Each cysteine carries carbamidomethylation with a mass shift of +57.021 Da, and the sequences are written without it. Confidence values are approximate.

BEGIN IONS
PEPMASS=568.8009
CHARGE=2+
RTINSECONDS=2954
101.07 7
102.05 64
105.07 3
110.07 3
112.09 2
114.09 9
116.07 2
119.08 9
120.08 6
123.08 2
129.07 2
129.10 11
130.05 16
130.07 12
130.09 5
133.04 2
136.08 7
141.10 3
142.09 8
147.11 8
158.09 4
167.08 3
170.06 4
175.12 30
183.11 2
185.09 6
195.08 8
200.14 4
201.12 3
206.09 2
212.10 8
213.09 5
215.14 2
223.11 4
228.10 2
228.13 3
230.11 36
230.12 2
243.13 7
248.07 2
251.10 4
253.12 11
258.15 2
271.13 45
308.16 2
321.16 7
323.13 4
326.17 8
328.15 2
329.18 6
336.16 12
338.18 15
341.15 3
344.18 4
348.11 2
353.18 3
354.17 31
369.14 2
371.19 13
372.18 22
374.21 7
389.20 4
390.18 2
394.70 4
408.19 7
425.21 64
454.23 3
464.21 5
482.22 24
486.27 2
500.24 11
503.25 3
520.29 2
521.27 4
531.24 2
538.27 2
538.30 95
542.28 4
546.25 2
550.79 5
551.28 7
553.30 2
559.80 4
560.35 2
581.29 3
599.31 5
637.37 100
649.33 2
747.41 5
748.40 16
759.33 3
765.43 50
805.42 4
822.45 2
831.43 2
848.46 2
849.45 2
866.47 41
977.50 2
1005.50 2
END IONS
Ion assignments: 175.12 (y1 +R) | 338.18 (y2 +Y) | 425.21 (y3 +S) | 538.30 (y4 +L) | 637.37 (y5 +V) | 765.43 (y6 +Q) | 866.47 (y7 +T) | 142.09 (b1 +[Formyl]-L) | 271.13 (b2 +E) | 372.18 (b3 +T) | 500.24 (b4 +Q) | 599.31 (b5 +V) | 158.09 (y1-NH3) | 321.16 (y2-NH3) | 408.19 (y3-NH3) | 520.29 (y4-H2O) | 521.27 (y4-NH3) | 747.41 (y6-H2O) | 748.40 (y6-NH3) | 374.21 (y6-H2O²⁺) | 848.46 (y7-H2O) | 849.45 (y7-NH3) | 977.50 (y8-H2O) | 253.12 (b2-H2O) | 354.17 (b3-H2O) | 482.22 (b4-H2O) | 581.29 (b5-H2O) | 114.09 (a1) | 243.13 (a2) | 344.18 (a3) | 559.80 (precursor-H2O²⁺) | 183.11 (internal-LS-H2O) | 200.14 (internal-QV-CO) | 201.12 (internal-LS) | 212.10 (internal-TQ-H2O) | 223.11 (internal-SY-CO) | 228.13 (internal-QV) | 230.11 (internal-TQ) | 251.10 (internal-SY) | 329.18 (internal-TQV) | 101.07 (Imm-Q) | 102.05 (Imm-E) | 112.09 (Imm-R-NH3) | 136.08 (Imm-Y)
Hits:
1. [Formyl]-LETQVLSYR: 0.85
Molecular formula: C50H81N13O17; Error: -0.1 ppm; Intensity explained: 77%; Protein match: Alpha-1B-glycoprotein (A1bg, Q19LI2); Residues: 72-80; Species: Mus musculus; Measured neutral mass: 1135.587 Da; Order not fixed by the main ion series: none

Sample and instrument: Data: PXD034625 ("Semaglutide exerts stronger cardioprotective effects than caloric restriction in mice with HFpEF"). The sample analysed here came from Mus musculus. Recorded for this sample: material: blood plasma. Protease for the digest: trypsin. Method used for fragmentation: HCD.